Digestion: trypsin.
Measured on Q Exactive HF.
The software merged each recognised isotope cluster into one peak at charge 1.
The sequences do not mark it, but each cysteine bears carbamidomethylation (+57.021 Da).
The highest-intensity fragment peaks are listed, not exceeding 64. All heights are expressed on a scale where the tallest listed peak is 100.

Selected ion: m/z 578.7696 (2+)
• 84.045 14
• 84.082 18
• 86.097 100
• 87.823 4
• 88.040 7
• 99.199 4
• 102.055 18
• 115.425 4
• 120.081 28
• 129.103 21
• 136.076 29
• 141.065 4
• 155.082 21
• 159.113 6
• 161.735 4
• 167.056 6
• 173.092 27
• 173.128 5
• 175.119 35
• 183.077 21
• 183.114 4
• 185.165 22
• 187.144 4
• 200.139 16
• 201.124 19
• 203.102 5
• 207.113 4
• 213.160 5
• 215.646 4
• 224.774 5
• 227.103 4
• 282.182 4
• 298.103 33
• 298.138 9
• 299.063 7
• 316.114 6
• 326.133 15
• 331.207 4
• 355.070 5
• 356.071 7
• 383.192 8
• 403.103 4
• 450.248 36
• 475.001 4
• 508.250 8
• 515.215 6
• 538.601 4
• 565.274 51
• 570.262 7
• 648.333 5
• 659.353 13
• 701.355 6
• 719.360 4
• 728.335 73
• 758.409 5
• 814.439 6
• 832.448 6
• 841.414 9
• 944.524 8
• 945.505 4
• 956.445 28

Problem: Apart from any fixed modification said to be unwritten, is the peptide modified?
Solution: No reportable modification.

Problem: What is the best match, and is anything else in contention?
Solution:
  EADLYDFQR (confidence 98%)

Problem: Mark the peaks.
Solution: 84.045 [E-H2O immonium], 86.097 [L/I immonium], 88.040 [D immonium], 102.055 [a1], 120.081 [F immonium], 136.076 [Y immonium], 173.092 [a2], 175.119 [y1], 183.077 [b2-H2O], 298.103 [b3-H2O], 316.114 [b3], 450.248 [y3], 565.274 [y4], 570.262 [precursor-NH3++], 728.335 [y5], 841.414 [y6], 956.445 [y7]

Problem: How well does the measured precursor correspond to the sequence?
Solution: From the calculated m/z, 578.7671, an error of +4.3 ppm follows.

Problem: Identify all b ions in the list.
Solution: b3.

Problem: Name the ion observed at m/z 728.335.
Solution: The ion at m/z 728.335 is y5, corresponding to the last 5 residues (YDFQR), charge 1+.